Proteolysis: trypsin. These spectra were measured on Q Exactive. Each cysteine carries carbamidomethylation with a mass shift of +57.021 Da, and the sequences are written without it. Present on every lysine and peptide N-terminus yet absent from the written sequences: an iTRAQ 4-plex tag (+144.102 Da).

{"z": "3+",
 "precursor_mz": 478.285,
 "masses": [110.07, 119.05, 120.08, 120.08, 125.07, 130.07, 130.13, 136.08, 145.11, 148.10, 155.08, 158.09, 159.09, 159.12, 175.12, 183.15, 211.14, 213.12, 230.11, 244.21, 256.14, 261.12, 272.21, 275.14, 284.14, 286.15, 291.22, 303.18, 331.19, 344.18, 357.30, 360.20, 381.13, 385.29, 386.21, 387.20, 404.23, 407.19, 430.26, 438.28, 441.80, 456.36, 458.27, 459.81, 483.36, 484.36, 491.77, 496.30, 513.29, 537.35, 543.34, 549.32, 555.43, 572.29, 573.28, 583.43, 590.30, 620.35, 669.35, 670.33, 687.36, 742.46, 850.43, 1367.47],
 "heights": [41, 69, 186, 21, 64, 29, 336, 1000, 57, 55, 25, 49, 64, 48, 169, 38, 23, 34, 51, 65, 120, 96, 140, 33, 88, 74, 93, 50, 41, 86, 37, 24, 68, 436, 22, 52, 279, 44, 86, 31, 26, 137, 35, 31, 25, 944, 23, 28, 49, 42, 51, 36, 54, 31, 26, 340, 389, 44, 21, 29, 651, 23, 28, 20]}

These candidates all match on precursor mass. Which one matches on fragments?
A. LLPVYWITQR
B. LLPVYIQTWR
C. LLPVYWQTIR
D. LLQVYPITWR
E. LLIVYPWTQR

E - LLIVYPWTQR. b and y ions matched: 3 for A, 2 for B, 1 for C, 1 for D and 9 for E.

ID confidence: confident
What each peak is: imm Y (136.08), whole tag (145.11), y1-NH3 (158.09), imm W (159.09), y1 (175.12), TQ internal (230.11), PW-CO internal (256.14), YP internal (261.12), PW internal (284.14), y2-NH3 (286.15), y2 (303.18), y5++ (344.18), y3-H2O (386.21), y3-NH3 (387.20), y3 (404.23), a3 (456.36), b3 (484.36), a4 (555.43), y4-H2O (572.29), b4 (583.43), y4 (590.30), y5-H2O (669.35), y5-NH3 (670.33), y5 (687.36), y6 (850.43)